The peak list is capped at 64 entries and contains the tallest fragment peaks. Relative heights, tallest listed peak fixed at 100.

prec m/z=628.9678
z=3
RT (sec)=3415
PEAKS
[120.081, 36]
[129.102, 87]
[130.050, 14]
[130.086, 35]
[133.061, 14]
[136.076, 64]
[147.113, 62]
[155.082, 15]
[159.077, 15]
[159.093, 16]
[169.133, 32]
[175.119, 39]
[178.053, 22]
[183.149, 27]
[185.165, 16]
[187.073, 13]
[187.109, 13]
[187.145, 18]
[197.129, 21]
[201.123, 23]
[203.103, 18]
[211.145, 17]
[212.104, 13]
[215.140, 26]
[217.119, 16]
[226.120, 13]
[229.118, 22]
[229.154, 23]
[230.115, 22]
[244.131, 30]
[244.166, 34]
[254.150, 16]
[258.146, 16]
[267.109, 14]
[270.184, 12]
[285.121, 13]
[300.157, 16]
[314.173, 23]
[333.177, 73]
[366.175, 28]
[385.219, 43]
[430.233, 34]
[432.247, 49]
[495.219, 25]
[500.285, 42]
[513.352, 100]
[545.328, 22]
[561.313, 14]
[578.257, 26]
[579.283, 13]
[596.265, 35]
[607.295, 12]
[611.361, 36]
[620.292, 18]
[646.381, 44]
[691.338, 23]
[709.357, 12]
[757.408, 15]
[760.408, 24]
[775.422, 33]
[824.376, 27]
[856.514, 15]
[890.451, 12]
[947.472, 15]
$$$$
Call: DLHETLDNGDETLVGEK
Confidence: 0.99
Formula: C78H125N21O33
Calculated monoisotopic mass: 1883.8749 Da
Matched intensity: 40%
Cleavages seen: 14 of 16
Identified fragments:
  147.113 y1
  333.177 y3
  432.247 y4
  545.328 y5
  646.381 y6
  775.422 y7
  890.451 y8
  947.472 y9
  229.118 b2
  366.175 b3
  495.219 b4
  596.265 b5
  709.357 b6
  824.376 b7
  129.102 y1-H2O
  130.086 y1-NH3
  258.146 y2-H2O
  757.408 y7-H2O
  578.257 b5-H2O
  691.338 b6-H2O
  201.123 a2

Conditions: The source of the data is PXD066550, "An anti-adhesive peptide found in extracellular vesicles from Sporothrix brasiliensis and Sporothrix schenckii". The sample is from Sporothrix sp. Digestion was done with trypsin. Instrument = Orbitrap Exploris 480; fragmentation = HCD.